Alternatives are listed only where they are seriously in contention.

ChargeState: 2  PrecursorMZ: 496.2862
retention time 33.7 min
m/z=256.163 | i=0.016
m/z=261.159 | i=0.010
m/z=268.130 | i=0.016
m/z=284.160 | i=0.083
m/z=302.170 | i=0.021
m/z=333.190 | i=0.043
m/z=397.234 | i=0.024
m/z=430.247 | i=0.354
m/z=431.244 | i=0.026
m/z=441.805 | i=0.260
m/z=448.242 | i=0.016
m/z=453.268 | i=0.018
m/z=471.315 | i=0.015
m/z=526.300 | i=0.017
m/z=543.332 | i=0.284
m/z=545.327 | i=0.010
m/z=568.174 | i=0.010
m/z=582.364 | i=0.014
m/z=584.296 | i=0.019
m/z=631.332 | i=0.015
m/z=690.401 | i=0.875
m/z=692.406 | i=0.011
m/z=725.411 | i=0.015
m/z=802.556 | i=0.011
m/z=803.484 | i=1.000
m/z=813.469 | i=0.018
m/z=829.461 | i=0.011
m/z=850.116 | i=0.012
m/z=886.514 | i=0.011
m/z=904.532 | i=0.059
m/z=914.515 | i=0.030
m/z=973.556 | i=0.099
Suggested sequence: STLFLPWK, 99%
Mods: none; Formula: C50H74N10O11; Theoretical neutral mass: 990.5539 Da; Precursor mass error: +4.0 ppm; Species: Phytophthora nicotianae; Precursor neutral mass: 990.558 Da
Labelled peaks:
m/z 261.16: int. LF
m/z 284.16: b3-H2O
m/z 302.17: b3
m/z 333.19: y2
m/z 430.25: y3
m/z 526.30: y4-NH3
m/z 543.33: y4
m/z 690.40: y5
m/z 803.48: y6
m/z 886.51: y7-H2O
m/z 904.53: y7

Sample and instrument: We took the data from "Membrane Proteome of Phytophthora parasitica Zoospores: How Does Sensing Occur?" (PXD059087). The sample was sourced from Phytophthora nicotianae. The sample: material: zoospore flagella membrane fraction; time: zoospore stage; medium: V8 liquid medium, then 2% water agar for 7 days, zoospores released in water; extract: membrane-enriched (Mem-PER), SDS-PAGE gel band in-gel tryptic digest. The proteins were cleaved with trypsin. Recorded on timsTOF Pro.